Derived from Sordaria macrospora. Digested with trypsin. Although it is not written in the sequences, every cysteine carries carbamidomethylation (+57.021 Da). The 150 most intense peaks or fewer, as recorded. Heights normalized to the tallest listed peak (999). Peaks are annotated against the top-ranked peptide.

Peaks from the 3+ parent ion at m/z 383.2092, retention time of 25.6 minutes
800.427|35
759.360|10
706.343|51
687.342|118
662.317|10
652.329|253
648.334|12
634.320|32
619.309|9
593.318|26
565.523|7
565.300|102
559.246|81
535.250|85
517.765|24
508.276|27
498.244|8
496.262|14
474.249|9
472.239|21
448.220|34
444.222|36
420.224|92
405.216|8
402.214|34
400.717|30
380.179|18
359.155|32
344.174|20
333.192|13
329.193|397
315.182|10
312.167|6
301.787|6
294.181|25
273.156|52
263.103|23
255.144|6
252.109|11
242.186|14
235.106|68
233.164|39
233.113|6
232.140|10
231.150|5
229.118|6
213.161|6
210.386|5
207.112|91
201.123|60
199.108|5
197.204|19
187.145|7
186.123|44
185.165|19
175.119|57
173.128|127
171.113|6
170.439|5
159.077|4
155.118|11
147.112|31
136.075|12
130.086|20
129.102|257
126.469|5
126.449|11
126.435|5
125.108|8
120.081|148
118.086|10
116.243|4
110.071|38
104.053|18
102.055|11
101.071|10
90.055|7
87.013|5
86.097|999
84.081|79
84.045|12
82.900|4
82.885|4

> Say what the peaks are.
| m/z | ion |
|---|---|
| 175.119 | y1 +R |
| 232.140 | y2 +G |
| 329.193 | y3 +P |
| 444.222 | y4 +D |
| 559.246 | y5 +D |
| 687.342 | y6 +K |
| 344.174 | y6(2+) |
| 800.427 | y7 +I |
| 400.717 | y7(2+) |
| 474.249 | y8(2+) +F |
| 517.765 | y9(2+) +S |
| 201.123 | b2 +IS |
| 312.167 | y3-17 |
| 173.128 | a2 |
| 207.112 | SF-28 internal |
| 235.106 | SF internal |
| 242.186 | IK internal |
| 359.155 | KDD internal |
| 472.239 | IKDD internal |
| 84.081 | imm. K-17 |
| 86.097 | imm. L/I |
| 120.081 | imm. F |

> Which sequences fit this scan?
ISFIKDDPGR (high, 99%)
Probable second peptide in the scan: LSGKFDV/2 at m/z 383.21, with y1 118.086, y2 233.113, y3 380.179, y4 508.276, y5 565.300, b6 648.334, y6 652.329